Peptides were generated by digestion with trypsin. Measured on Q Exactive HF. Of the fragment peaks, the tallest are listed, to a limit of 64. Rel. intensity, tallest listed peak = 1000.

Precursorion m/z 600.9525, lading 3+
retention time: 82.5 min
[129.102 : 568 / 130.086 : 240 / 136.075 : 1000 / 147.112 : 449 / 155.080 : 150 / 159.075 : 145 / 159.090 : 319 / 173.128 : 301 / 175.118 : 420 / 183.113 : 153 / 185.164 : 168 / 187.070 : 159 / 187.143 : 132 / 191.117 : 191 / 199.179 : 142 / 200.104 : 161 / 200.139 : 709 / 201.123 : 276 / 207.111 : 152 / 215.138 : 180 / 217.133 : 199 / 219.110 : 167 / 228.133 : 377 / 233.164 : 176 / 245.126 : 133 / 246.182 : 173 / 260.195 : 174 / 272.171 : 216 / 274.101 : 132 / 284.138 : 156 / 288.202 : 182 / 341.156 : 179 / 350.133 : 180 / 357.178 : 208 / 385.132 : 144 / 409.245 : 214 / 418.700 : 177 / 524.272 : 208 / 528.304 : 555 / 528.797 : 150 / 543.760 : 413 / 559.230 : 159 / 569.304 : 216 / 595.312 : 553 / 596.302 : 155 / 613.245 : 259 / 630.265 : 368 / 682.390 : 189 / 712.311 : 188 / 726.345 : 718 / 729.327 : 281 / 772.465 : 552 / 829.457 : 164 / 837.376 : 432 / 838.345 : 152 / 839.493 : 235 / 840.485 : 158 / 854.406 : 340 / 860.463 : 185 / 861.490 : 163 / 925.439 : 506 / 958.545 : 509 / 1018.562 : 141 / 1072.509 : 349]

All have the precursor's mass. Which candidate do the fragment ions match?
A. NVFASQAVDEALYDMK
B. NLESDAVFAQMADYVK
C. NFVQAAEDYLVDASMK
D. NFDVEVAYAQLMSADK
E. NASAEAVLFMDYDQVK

Answer: B

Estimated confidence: secure
Fragment annotation: 147.112 is y1, 246.182 is y2, 409.245 is y3, 524.272 is y4, 595.312 is y5, 726.345 is y6, 854.406 is y7, 925.439 is y8, 1072.509 is y9, 228.133 is b2, 357.178 is b3, 559.230 is b5, 630.265 is b6, 729.327 is b7, 129.102 is y1-H2O, 130.086 is y1-NH3, 837.376 is y7-NH3, 418.700 is y7-H2O++, 613.245 is b6-NH3, 712.311 is b7-NH3, 200.139 is a2, 159.075 is internal-DA-CO, 187.070 is internal-DA, 191.117 is internal-FA-CO, 200.104 is internal-AQ, 219.110 is internal-FA, 274.101 is internal-SDA, 350.133 is internal-ADY, 136.075 is imm(Y)